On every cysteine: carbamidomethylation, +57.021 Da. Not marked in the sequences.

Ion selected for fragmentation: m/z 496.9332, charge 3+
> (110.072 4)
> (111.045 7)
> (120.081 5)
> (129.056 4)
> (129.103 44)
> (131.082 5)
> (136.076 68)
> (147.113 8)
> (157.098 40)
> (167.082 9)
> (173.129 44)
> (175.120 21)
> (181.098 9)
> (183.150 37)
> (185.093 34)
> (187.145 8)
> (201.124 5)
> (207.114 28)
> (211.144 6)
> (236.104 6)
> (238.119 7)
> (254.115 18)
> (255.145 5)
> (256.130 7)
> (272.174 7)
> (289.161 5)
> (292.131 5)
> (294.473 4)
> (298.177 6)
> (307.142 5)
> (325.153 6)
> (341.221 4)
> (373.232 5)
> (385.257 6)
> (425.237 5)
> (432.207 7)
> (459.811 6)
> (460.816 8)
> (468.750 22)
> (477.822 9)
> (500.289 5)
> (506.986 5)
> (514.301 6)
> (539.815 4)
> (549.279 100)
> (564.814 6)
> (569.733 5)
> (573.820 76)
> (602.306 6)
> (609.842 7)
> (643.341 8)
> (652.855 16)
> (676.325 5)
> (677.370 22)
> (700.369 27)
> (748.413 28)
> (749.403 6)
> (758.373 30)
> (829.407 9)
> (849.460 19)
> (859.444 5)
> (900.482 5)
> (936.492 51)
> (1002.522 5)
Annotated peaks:
y1	175.120
y4	549.279
y5	677.370
y6	748.413
y7	849.460
y7++	425.237
y8	936.492
y8++	468.750
y10++	573.820
y12++	652.855
b2	185.093
y10-H2O++	564.814
b2-H2O	167.082
b3-H2O	254.115
b4-H2O	325.153
a2	157.098
internal IS-CO	173.129
internal PI-CO	183.150
internal IS	201.124
internal PI	211.144
internal PSA-H2O	238.119
internal PSA	256.130
internal PIS	298.177
Y immonium	136.076
Candidate sequences: {"SPSAPISTAKPNYR": 0.99}
Modifications: none
Molecular formula: C65H105N19O21
Precursor mass error: +3.0 ppm
Share of listed intensity explained: 66%
Backbone bonds with an ion: 8 of 13
Protein match: Pro-interleukin-16 (IL16, Q14005)
Stretches of unproven order: S1-P2, S3-A4, P5-I6, P11-Y13

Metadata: Sample organism: Homo sapiens. Fragmentation was carried out by HCD.